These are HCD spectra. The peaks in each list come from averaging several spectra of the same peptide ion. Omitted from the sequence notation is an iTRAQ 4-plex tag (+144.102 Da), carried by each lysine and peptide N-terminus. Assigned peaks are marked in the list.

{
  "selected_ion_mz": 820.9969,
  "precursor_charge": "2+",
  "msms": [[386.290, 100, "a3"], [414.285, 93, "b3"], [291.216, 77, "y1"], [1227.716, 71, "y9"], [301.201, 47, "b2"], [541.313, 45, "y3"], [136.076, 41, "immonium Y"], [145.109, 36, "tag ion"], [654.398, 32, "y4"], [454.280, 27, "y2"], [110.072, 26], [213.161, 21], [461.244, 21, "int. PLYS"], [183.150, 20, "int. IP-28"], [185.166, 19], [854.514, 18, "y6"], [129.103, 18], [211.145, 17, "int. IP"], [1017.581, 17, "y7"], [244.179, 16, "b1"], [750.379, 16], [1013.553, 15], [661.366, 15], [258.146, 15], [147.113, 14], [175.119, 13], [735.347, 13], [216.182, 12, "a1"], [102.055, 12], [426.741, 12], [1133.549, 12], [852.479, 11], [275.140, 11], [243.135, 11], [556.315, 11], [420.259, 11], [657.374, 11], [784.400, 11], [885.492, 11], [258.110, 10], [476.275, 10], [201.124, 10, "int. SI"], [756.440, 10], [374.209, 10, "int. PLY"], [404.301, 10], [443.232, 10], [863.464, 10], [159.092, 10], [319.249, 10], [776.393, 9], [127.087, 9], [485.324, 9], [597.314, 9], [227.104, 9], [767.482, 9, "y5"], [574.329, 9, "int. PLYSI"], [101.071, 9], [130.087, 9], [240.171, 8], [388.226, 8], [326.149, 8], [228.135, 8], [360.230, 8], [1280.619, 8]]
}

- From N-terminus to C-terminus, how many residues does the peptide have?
  Its length is 12 residues.

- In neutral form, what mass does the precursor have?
  It is 1639.979 Da, since (m/z − 1.00728) × 2 gives that value.

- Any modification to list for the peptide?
  No.

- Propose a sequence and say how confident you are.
  VGIPLYSILSYK
Match confidence: 99%

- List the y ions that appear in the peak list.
  y1, y2, y3, y4, y5, y6, y7 and y9.